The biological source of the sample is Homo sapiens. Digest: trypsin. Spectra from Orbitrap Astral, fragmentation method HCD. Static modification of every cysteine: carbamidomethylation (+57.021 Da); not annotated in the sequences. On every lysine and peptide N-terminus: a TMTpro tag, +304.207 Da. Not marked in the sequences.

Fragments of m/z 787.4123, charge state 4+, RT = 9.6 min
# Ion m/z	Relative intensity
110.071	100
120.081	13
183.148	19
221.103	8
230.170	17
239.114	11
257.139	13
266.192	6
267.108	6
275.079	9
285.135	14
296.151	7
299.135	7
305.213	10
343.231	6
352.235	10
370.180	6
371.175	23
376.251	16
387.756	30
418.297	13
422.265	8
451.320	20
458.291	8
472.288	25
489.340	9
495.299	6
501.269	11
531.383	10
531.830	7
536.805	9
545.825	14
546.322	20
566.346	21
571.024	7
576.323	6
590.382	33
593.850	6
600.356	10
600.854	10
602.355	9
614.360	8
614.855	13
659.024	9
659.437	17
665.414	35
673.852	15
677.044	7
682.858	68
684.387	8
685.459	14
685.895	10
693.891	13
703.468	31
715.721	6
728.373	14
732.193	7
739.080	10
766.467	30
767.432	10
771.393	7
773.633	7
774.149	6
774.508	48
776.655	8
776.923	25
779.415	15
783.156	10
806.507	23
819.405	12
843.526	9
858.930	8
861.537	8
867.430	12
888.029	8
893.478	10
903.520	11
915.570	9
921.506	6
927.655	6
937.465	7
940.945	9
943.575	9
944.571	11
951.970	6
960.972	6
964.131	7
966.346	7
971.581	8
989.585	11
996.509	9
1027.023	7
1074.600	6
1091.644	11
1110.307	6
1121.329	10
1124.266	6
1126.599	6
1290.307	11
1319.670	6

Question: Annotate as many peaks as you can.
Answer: 451.320 [y1], 566.346 [y2], 665.414 [y3], 766.467 [y4], 903.520 [y5], 867.430 [y14(2+)], 418.297 [b1], 531.383 [b2], 659.437 [b3], 806.507 [b4], 943.575 [b5], 472.288 [b5(2+)], 545.825 [b6(2+)], 614.360 [b7(2+)], 779.415 [b10(2+)], 893.478 [b12(2+)], 858.930 [y14-NH3(2+)], 951.970 [y15-NH3(2+)], 915.570 [a5], 783.156 [prec-NH3(4+)], 110.071 [immonium H], 120.081 [immonium F], 305.213 [tag ion], 944.571 [b5 iso1]

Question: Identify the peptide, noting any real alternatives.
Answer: LIQFHFHWGSLDGQGSEHTVDK - high, 99%

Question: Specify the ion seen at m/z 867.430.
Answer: m/z 867.430, ion y14(2+), the last 14 residues (GSLDGQGSEHTVDK), charge 2+.